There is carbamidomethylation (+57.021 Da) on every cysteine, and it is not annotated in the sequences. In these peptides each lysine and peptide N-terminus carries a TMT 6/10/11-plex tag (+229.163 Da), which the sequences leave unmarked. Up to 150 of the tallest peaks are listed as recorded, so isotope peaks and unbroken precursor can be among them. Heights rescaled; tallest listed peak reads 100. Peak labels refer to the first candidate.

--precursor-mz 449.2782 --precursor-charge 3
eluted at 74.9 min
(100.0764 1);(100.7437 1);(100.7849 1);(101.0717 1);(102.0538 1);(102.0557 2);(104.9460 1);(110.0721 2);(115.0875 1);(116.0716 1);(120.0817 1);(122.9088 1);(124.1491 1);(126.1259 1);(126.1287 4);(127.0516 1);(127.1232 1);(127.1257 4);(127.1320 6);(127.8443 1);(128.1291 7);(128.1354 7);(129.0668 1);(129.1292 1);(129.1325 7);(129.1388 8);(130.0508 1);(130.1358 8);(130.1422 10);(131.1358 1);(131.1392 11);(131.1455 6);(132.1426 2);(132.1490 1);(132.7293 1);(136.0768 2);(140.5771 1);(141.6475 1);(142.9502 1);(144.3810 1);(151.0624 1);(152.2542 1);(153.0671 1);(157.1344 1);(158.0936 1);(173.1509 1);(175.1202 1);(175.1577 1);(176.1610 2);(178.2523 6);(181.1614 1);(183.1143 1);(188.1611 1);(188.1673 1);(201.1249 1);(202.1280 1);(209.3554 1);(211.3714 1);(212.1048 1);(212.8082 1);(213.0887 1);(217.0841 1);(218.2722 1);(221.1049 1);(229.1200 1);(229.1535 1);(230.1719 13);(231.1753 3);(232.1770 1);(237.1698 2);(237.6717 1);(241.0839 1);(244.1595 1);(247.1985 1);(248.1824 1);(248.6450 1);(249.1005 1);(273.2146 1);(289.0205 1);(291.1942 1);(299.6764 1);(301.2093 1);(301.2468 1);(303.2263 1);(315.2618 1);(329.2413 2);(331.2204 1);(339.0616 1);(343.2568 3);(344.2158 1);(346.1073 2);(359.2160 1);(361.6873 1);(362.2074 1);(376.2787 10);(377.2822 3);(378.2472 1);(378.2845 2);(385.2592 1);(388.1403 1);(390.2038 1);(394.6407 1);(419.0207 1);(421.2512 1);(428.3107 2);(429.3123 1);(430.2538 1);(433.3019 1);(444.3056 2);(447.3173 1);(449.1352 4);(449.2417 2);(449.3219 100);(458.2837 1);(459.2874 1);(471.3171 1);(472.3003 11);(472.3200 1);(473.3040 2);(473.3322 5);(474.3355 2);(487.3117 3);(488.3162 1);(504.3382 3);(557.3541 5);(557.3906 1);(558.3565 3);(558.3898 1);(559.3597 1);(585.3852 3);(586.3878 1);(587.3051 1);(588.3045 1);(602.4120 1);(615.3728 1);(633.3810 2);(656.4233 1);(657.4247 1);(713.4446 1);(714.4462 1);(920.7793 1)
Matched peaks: y1 376.2787 | y2 504.3382 | y3 633.3810 | b1 343.2568 | b2 472.3003 | b3 585.3852 | b4 713.4446 | y2-NH3 487.3117 | y2-NH3(2+) 244.1595 | y3-H2O 615.3728 | a1 315.2618 | a2 444.3056 | a3 557.3906 | immonium Q 101.0717 | immonium E 102.0557 | intact tag 230.1719 | reporter 126.1259 | reporter 126.1287 | reporter 127.1232 | reporter 127.1257 | reporter 127.1320 | reporter 128.1291 | reporter 128.1354 | reporter 129.1292 | reporter 129.1325 | reporter 129.1388 | reporter 130.1358 | reporter 130.1422 | reporter 131.1358 | reporter 131.1392 | reporter 131.1455 | reporter+i 132.1426 | reporter+i 132.1490 | intact tag+i 231.1753 | intact tag+2i 232.1770 | y1+i 377.2822 | b2+i 473.3040 | y2-NH3+i 488.3162 | a3+i 558.3898 | b3+i 586.3878 | b4+i 714.4462
Matches:
- LELQEQK (0.98)
Mods: only the fixed ones
Molecular formula: C54[13C]8H106N12[15N]2O18
Calculated monoisotopic mass: 1344.8019 Da
Matched intensity: 45%
Bond coverage: 6 of 6
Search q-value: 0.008
Taxon: Desulfitobacterium hafniense
Neutral mass: 1344.813 Da
Order not fixed by the main ion series: none

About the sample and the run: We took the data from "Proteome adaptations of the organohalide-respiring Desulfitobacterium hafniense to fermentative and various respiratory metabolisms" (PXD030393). This one is from Desulfitobacterium hafniense DCB-2. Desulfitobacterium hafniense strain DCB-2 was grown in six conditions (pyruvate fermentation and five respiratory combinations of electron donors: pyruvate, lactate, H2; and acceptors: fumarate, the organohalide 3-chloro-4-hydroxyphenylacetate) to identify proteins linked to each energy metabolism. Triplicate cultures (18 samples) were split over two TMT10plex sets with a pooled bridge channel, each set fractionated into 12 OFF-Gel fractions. Sample details: strain: DCB-2; material: cells; extract: OFF-Gel peptide fraction; fraction: 02. The peptides result from digestion with trypsin. Fragmentation was carried out by HCD, with Orbitrap Fusion Lumos as the instrument.